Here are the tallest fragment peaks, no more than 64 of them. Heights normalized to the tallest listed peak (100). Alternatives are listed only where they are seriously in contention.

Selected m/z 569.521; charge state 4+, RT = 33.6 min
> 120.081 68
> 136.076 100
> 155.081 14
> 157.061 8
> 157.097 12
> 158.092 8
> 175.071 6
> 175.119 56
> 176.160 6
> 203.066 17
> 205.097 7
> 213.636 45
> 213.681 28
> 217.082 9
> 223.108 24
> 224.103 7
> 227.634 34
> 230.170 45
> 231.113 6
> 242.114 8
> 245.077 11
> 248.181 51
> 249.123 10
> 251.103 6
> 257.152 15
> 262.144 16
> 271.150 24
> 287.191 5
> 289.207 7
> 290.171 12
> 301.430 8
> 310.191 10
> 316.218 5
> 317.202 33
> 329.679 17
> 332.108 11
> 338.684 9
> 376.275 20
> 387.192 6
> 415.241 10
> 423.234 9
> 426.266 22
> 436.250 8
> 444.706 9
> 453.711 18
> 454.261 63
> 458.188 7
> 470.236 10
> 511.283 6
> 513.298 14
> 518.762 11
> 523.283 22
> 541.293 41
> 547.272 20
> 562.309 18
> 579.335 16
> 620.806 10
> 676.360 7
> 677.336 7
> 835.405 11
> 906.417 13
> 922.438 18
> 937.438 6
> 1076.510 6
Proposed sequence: [TMT6plex]-SHSYSDEFGPSGTDFTRR - 0.99
Mods: a TMT 6/10/11-plex tag on the N-terminus; Matched intensity: 77%; Bond coverage: 10 of 17; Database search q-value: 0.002; Organism: Mus musculus; Precursor neutral mass: 2274.055 Da; Order not fixed by the main ion series: Y4-D6, S11-D14, F15-R17
Peak assignments: 120.081: imm F, 136.076: imm Y, 155.081: internal GP, 158.092: y1-NH3+, 175.071: internal SD-CO, 175.119: y1+, 203.066: internal SD, 205.097: internal FG, 217.082: internal TD, 223.108: internal SY-CO, 224.103: internal GPS-H2O, 227.634: b2++, 230.170: whole tag, 231.113: internal FT-H2O, 242.114: internal GPS, 245.077: internal DE, 249.123: internal FT, 251.103: internal SY, 262.144: b3-H2O++, 271.150: b3++, 289.207: a1+, 290.171: y4++, 317.202: b1+, 332.108: internal SDE, 387.192: b5-H2O++, 415.241: y3-NH3+, 426.266: a2+, 436.250: b2-H2O+, 444.706: b6-H2O++, 453.711: b6++, 454.261: b2+, 458.188: internal PSGTD, 470.236: y8++, 513.298: a3+, 518.762: y9++, 523.283: b3-H2O+, 541.293: b3+, 547.272: y10++, 562.309: y4-NH3+, 579.335: y4+, 620.806: y11++, 677.336: y5-NH3+, 835.405: y7-NH3+, 906.417: b6+, 922.438: y8-NH3+, 1076.510: y10-NH3+

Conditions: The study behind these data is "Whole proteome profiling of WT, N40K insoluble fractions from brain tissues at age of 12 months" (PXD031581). Derived from Mus musculus. Conditions of this sample: run type: fraction series; material: hippocampus; time: 12 months of age; extract: RIPA-insoluble fraction (8 M urea, 2% SDS); tmt mix: wild type and N40K transgenic; fraction: 29. Protease used: trypsin. Recorded with HCD fragmentation (instrument: Q Exactive HF).